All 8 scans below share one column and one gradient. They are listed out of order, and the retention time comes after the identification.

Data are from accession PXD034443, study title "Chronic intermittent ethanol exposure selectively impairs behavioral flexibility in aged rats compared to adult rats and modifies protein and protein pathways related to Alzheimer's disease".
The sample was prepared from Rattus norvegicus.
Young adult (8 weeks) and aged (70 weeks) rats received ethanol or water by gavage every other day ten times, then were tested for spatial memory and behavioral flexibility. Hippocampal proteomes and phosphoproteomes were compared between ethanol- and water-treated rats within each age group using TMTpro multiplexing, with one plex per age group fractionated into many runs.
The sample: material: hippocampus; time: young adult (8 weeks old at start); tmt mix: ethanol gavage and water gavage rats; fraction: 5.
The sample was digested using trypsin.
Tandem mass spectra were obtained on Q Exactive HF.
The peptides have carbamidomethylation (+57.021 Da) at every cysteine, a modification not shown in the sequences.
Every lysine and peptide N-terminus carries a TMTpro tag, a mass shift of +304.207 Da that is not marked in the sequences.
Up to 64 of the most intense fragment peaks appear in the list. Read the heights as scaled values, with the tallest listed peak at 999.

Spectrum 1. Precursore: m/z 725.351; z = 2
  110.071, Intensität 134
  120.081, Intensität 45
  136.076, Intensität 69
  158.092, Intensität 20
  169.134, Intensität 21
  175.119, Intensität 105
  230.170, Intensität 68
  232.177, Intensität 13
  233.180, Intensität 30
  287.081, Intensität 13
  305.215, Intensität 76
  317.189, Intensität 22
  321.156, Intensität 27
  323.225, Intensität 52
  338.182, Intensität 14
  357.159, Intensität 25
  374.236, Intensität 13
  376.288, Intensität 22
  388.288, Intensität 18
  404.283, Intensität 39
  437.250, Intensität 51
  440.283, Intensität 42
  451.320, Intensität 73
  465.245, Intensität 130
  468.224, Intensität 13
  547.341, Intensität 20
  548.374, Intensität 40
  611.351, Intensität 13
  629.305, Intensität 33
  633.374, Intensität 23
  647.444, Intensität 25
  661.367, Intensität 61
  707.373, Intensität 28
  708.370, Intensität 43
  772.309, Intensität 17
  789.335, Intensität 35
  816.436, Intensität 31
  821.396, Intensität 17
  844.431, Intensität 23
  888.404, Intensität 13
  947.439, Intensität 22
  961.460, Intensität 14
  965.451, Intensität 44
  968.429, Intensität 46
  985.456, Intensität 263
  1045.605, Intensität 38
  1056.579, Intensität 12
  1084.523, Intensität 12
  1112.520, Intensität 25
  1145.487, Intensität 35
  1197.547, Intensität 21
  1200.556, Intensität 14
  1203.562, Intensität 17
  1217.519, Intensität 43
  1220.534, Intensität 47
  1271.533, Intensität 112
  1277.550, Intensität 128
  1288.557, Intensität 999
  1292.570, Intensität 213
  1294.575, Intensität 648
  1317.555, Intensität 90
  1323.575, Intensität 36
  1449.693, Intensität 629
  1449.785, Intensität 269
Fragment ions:
* 175.119 = y1 +R
* 338.182 = y2 +Y
* 629.305 = y5 +GSF
* 789.335 = y6 +C
* 888.404 = y7 +V
* 985.456 = y8 +P
* 465.245 = b1 +C
* 661.367 = b3 +PV
* 821.396 = b4 +C
* 965.451 = b6 +GS
* 1112.520 = b7 +F
* 158.092 = y1-NH3
* 321.156 = y2-NH3
* 468.224 = y3-NH3
* 772.309 = y6-NH3
* 968.429 = y8-NH3
* 947.439 = b6-H2O
* 437.250 = a1
* 633.374 = a3
* 1084.523 = a7
* 1449.693 = precursor
* 357.159 = int. PVC
* 120.081 = imm F
* 136.076 = imm Y
* 305.215 = intact tag
Peptide: CPVCGSFYR, probability 99%
Eluted at 54.6 min

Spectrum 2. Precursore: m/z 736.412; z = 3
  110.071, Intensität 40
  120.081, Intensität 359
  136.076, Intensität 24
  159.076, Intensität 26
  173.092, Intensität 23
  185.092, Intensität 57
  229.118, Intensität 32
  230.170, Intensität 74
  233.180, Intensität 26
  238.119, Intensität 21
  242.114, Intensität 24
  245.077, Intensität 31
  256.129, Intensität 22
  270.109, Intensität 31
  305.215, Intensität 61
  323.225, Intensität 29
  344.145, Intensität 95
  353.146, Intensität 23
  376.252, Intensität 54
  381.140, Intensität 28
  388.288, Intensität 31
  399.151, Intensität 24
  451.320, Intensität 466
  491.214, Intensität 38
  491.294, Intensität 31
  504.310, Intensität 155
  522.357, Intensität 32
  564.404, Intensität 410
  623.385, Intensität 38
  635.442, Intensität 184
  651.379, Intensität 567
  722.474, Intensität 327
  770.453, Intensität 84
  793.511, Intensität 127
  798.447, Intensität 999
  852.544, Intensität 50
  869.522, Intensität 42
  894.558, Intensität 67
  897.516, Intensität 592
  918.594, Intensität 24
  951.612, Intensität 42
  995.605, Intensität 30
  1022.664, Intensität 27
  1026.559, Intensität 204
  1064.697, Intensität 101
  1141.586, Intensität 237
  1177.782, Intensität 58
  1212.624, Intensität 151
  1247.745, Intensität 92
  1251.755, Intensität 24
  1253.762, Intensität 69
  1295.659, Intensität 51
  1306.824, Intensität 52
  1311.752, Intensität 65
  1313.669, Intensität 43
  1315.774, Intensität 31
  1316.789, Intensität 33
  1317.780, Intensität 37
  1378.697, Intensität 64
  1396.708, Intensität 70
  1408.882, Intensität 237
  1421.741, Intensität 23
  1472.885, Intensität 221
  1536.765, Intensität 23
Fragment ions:
* 451.320 = y1 +K
* 564.404 = y2 +L
* 635.442 = y3 +A
* 722.474 = y4 +S
* 793.511 = y5 +A
* 894.558 = y6 +T
* 995.605 = y7 +T
* 376.252 = b1 +A
* 504.310 = b2 +Q
* 651.379 = b3 +F
* 798.447 = b4 +F
* 897.516 = b5 +V
* 1026.559 = b6 +E
* 1141.586 = b7 +D
* 1212.624 = b8 +A
* 1313.669 = b9 +T
* 1295.659 = b9-H2O
* 1396.708 = b10-H2O
* 623.385 = a3
* 770.453 = a4
* 869.522 = a5
* 159.076 = int. AS
* 173.092 = int. AT
* 229.118 = int. VE
* 245.077 = int. ED
* 344.145 = int. VED
* 491.214 = int. FVED
* 120.081 = imm F
* 305.215 = intact tag
Peptide: AQFFVEDATTASALK, probability 99%
Eluted at 93.0 min

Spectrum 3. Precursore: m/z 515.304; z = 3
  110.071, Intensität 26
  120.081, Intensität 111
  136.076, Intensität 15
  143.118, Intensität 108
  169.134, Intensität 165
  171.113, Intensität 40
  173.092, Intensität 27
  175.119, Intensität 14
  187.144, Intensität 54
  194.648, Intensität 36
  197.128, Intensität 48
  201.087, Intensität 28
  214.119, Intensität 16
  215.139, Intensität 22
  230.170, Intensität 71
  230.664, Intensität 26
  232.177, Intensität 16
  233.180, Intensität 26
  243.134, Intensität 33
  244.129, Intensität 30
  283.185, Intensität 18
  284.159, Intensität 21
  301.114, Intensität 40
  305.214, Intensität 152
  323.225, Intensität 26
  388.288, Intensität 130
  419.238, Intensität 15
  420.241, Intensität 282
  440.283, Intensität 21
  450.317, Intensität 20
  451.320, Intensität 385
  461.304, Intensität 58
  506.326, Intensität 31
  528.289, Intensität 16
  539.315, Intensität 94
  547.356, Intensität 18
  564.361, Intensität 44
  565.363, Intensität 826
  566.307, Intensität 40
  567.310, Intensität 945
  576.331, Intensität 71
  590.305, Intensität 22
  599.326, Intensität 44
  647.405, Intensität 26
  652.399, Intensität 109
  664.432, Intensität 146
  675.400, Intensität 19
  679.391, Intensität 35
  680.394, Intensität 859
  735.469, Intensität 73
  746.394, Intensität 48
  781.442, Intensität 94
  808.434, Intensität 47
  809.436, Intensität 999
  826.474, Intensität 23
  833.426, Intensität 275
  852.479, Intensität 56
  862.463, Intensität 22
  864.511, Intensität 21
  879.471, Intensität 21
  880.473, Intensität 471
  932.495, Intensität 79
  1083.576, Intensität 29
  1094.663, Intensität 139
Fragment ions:
* 451.320 = y1 +K
* 565.363 = y2 +N
* 283.185 = y2++
* 664.432 = y3 +V
* 735.469 = y4 +A
* 864.511 = y5 +E
* 420.241 = b1 +D
* 567.310 = b2 +F
* 680.394 = b3 +L
* 809.436 = b4 +E
* 880.473 = b5 +A
* 547.356 = y2-H2O
* 647.405 = y3-NH3
* 862.463 = b5-H2O
* 539.315 = a2
* 652.399 = a3
* 781.442 = a4
* 852.479 = a5
* 143.118 = int. AV-CO
* 171.113 = int. AV
* 173.092 = int. EA-CO
* 201.087 = int. EA
* 214.119 = int. VN
* 215.139 = int. LE-CO
* 243.134 = int. LE
* 120.081 = imm F
* 305.214 = intact tag
Peptide: DFLEAVNK, probability 99%
Eluted at 82.1 min

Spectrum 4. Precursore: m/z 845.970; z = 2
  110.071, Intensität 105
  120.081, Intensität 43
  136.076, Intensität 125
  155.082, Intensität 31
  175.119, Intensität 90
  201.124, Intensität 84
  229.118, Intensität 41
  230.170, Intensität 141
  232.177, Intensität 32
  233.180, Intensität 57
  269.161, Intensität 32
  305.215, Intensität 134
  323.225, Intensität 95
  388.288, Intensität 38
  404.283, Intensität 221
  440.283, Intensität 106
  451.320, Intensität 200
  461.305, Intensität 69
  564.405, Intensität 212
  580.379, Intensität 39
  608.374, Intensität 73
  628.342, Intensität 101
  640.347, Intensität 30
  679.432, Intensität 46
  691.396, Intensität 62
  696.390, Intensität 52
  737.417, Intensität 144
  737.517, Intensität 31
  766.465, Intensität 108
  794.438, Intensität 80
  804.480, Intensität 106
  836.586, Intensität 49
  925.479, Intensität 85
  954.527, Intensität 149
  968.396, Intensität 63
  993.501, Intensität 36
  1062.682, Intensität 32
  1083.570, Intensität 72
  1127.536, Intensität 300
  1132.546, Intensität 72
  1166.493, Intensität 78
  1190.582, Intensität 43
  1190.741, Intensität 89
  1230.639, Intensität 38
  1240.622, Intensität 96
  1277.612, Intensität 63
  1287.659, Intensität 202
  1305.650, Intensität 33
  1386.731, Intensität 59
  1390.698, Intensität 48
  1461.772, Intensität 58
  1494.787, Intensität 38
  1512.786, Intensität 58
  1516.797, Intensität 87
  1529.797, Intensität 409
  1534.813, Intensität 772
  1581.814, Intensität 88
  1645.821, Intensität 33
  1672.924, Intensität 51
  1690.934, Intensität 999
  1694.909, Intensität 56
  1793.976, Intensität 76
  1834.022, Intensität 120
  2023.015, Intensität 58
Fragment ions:
* 451.320 = y1 +K
* 564.405 = y2 +L
* 679.432 = y3 +D
* 766.465 = y4 +S
* 954.527 = y6 +GM
* 1083.570 = y7 +E
* 1230.639 = y8 +F
* 1287.659 = y9 +G
* 404.283 = b1 +V
* 461.305 = b2 +G
* 608.374 = b3 +F
* 737.417 = b4 +E
* 794.438 = b5 +G
* 925.479 = b6 +M
* 1127.536 = b8 +SD
* 1240.622 = b9 +L
* 580.379 = a3
* 1690.934 = precursor
* 120.081 = imm F
* 305.215 = intact tag
Peptide: VGFEGMSDLK, probability 99%
Eluted at 83.8 min

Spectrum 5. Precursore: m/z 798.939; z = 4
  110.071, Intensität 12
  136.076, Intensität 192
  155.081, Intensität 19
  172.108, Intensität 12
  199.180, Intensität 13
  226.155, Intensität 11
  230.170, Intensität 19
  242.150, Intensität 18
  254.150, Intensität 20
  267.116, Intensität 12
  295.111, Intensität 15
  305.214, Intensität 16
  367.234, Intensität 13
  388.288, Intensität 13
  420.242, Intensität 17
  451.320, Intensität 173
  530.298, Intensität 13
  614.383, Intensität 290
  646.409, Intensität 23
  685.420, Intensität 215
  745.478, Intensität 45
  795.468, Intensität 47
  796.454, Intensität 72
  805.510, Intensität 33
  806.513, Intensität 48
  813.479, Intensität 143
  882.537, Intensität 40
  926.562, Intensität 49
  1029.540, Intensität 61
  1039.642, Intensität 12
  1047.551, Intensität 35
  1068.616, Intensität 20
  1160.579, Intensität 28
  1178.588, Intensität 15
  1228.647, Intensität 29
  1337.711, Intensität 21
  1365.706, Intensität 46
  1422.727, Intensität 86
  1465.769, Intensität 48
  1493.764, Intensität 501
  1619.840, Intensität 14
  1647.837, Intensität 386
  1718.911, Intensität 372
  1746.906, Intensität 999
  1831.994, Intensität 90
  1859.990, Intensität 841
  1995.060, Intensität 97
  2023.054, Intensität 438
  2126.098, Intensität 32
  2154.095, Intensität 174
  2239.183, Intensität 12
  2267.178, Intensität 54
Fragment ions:
* 451.320 = y1 +K
* 614.383 = y2 +Y
* 685.420 = y3 +A
* 813.479 = y4 +Q
* 926.562 = y5 +I
* 1039.642 = y6 +L
* 420.242 = b1 +D
* 646.409 = b3 +LL
* 745.478 = b4 +V
* 882.537 = b5 +H
* 1068.616 = b6 +W
* 1228.647 = b7 +C
* 1365.706 = b8 +H
* 1422.727 = b9 +G
* 1493.764 = b10 +A
* 1647.837 = b12 +PG
* 1746.906 = b13 +V
* 1859.990 = b14 +I
* 2023.054 = b15 +Y
* 2154.095 = b16 +M
* 2267.178 = b17 +L
* 795.468 = y4-H2O
* 796.454 = y4-NH3
* 1337.711 = a8
* 1465.769 = a10
* 1619.840 = a12
* 1718.911 = a13
* 1831.994 = a14
* 1995.060 = a15
* 2126.098 = a16
* 2239.183 = a17
* 155.081 = int. PG
* 242.150 = int. IQ
* 254.150 = int. PGV
* 267.116 = int. YM-CO
* 295.111 = int. YM
* 367.234 = int. PGVI
* 530.298 = int. PGVIY
* 110.071 = imm H
* 136.076 = imm Y
* 305.214 = intact tag
Peptide: DLLVHWCHGAPGVIYMLIQAYK, probability 99%
Eluted at 105.2 min

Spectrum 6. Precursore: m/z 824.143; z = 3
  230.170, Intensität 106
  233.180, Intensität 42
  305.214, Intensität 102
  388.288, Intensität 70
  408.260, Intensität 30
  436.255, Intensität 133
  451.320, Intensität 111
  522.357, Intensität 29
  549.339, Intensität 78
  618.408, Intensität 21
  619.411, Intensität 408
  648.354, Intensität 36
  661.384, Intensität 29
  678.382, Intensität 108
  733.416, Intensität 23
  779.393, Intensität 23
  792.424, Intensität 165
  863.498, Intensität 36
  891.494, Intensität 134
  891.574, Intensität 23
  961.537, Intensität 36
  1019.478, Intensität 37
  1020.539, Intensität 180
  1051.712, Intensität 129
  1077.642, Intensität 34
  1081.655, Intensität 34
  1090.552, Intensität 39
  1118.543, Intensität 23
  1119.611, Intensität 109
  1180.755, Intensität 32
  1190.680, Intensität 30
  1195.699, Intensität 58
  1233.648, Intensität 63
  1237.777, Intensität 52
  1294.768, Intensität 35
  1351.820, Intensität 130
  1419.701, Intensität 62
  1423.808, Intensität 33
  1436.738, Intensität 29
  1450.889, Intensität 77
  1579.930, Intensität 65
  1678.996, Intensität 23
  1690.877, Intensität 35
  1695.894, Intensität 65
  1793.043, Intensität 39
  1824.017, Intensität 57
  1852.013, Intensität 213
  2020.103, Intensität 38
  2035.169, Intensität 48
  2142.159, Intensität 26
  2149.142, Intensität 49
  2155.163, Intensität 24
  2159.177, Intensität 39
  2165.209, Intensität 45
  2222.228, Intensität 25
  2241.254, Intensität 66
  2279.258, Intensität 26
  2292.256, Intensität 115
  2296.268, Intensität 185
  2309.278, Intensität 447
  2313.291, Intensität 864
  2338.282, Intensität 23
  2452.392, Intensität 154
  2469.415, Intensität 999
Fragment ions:
* 451.320 = y1 +K
* 522.357 = y2 +A
* 619.411 = y3 +P
* 1051.712 = y4 +K
* 1180.755 = y5 +E
* 1237.777 = y6 +G
* 1351.820 = y7 +N
* 1450.889 = y8 +V
* 1579.930 = y9 +E
* 1678.996 = y10 +V
* 1793.043 = y11 +N
* 961.537 = y12++ +E
* 2035.169 = y13 +L
* 436.255 = b1 +M
* 549.339 = b2 +L
* 678.382 = b3 +E
* 792.424 = b4 +N
* 891.494 = b5 +V
* 1020.539 = b6 +E
* 1119.611 = b7 +V
* 1233.648 = b8 +N
* 1419.701 = b10 +GE
* 1852.013 = b11 +K
* 2020.103 = b13 +PA
* 408.260 = a1
* 863.498 = a5
* 1824.017 = a11
* 733.416 = int. NGEK
* 305.214 = intact tag
Peptide: MLENVEVNGEKPAK, probability 99%
Eluted at 67.9 min

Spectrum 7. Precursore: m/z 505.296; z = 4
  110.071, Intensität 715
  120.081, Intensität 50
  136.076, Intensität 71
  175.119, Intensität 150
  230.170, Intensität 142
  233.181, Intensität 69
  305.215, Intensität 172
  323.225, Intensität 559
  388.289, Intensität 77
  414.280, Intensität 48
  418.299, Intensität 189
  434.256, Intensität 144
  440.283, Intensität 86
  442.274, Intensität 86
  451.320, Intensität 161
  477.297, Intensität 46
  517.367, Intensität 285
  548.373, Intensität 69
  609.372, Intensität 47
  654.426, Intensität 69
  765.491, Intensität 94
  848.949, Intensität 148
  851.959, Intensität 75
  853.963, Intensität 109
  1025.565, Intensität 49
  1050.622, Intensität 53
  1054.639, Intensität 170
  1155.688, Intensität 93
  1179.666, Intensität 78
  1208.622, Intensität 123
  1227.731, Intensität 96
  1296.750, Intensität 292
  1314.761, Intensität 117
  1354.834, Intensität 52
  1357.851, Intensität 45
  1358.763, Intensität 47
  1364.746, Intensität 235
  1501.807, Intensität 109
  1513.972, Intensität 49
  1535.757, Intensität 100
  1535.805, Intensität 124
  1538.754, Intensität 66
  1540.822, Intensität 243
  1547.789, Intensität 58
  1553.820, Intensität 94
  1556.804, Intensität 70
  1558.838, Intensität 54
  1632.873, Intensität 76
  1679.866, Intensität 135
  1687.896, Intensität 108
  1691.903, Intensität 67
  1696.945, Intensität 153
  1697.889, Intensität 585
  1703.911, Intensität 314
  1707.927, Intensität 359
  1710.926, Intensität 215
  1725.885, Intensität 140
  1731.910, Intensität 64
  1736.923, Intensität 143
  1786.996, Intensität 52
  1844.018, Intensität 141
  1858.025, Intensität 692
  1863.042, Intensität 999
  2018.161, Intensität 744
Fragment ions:
* 175.119 = y1 +R
* 765.491 = y4 +SAK
* 1050.622 = y7 +GLD
* 1179.666 = y8 +E
* 1364.746 = y10 +GQ
* 1501.807 = y11 +H
* 418.299 = b1 +L
* 517.367 = b2 +V
* 654.426 = b3 +H
* 1025.565 = b7
* 2018.161 = precursor
* 110.071 = imm H
* 305.215 = intact tag
Peptide: LVHGQEGLDSAKR, probability 99%
Eluted at 40.8 min

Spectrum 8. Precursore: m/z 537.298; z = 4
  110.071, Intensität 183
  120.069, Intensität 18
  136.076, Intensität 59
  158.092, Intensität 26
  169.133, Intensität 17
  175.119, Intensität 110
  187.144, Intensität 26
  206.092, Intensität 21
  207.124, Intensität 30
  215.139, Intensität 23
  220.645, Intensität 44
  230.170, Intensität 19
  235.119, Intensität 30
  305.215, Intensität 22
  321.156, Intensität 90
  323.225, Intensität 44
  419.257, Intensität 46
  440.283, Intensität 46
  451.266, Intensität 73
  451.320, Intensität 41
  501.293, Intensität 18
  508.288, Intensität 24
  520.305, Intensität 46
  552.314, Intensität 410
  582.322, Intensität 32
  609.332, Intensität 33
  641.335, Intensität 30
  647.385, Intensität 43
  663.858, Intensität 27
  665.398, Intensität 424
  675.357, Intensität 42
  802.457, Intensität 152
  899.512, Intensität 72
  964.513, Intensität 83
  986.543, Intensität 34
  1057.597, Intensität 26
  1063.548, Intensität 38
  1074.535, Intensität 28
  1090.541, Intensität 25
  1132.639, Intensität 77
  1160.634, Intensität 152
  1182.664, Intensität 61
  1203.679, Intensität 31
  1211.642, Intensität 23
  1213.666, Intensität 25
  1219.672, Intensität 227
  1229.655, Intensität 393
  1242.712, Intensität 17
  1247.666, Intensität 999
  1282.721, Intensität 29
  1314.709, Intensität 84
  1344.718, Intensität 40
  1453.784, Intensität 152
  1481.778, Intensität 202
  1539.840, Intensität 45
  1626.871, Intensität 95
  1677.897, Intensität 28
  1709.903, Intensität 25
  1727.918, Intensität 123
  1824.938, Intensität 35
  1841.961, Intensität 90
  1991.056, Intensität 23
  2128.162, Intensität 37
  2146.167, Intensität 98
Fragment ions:
* 175.119 = y1 +R
* 451.266 = y3 +IY
* 552.314 = y4 +T
* 665.398 = y5 +L
* 802.457 = y6 +H
* 899.512 = y7 +P
* 986.543 = y8 +S
* 1182.664 = y10 +PV
* 1539.840 = y13 +SNR
* 1626.871 = y14 +S
* 1727.918 = y15 +T
* 419.257 = b1 +N
* 520.305 = b2 +T
* 964.513 = b6
* 1160.634 = b8 +PV
* 1247.666 = b9 +S
* 1344.718 = b10 +P
* 1481.778 = b11 +H
* 158.092 = y1-NH3
* 321.156 = y2-NH3
* 647.385 = y5-H2O
* 1709.903 = y15-H2O
* 1229.655 = b9-H2O
* 663.858 = b10-H2O++
* 1677.897 = b13-H2O
* 1132.639 = a8
* 1219.672 = a9
* 1453.784 = a11
* 2146.167 = precursor
* 187.144 = int. LT-CO
* 207.124 = int. PH-CO
* 215.139 = int. LT
* 235.119 = int. PH
* 110.071 = imm H
* 136.076 = imm Y
* 305.215 = intact tag
Peptide: NTSSNRPVSPHLTIYR, probability 99%
Eluted at 40.9 min